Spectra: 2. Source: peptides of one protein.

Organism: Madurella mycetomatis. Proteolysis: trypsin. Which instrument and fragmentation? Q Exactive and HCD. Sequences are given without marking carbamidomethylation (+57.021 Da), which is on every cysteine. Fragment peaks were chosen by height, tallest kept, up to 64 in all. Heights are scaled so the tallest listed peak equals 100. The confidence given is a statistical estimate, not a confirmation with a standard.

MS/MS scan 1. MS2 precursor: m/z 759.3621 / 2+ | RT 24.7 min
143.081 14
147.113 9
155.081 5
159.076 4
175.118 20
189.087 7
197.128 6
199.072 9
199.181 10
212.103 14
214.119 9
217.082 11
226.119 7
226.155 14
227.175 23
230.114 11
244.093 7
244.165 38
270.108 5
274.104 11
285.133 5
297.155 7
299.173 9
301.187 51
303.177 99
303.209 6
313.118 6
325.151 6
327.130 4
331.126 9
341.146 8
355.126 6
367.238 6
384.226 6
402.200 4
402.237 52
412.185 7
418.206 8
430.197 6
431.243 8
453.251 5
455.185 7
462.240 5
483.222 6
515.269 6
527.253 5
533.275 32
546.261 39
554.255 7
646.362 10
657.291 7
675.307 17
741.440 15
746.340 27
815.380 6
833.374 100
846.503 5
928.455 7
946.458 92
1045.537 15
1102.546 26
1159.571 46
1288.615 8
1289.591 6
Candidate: AASEGGVLSAEGADGAR, 99%
Assigned peaks: 175.118 -> y1; 303.177 -> y3; 418.206 -> y4; 546.261 -> y6; 675.307 -> y7; 746.340 -> y8; 833.374 -> y9; 946.458 -> y10; 1045.537 -> y11; 1102.546 -> y12; 1159.571 -> y13; 1288.615 -> y14; 143.081 -> b2; 230.114 -> b3; 657.291 -> y7-H2O; 928.455 -> y10-H2O; 212.103 -> b3-H2O; 341.146 -> b4-H2O; 455.185 -> b6-H2O; 554.255 -> b7-H2O; 159.076 -> int AS; 189.087 -> int SE-CO; 199.072 -> int SE-H2O; 214.119 -> int GGV; 217.082 -> int SE; 244.093 -> int EGG; 274.104 -> int SEG; 331.126 -> int SEGG

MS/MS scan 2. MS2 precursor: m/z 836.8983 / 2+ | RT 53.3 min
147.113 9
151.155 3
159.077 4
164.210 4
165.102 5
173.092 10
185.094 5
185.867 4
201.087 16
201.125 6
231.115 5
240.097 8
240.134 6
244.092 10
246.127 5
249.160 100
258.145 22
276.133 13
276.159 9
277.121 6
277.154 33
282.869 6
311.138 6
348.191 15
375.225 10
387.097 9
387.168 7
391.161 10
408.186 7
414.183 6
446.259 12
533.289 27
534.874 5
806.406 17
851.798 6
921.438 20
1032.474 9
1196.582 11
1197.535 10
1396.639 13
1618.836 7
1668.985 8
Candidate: YIAEFQDCISAVEK, 99%
Assigned peaks: 147.113 -> y1; 276.159 -> y2; 375.225 -> y3; 446.259 -> y4; 533.289 -> y5; 806.406 -> y7; 921.438 -> y8; 1196.582 -> y10; 1396.639 -> y12; 277.154 -> b2; 348.191 -> b3; 258.145 -> y2-H2O; 1032.474 -> y9-NH3; 249.160 -> a2; 159.077 -> int SA; 173.092 -> int AE-CO; 201.087 -> int AE; 201.125 -> int IS; 244.092 -> int QD; 276.133 -> int FQ; 391.161 -> int FQD

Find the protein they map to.
Delta(3,5)-Delta(2,4)-dienoyl-CoA isomerase, mitochondrial (MMYC01_209349, A0A175VSI1).

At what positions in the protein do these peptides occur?
AASEGGVLSAEGADGAR (81-97), YIAEFQDCISAVEK (105-118).

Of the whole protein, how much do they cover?
31 of 285 residues, which is 11%.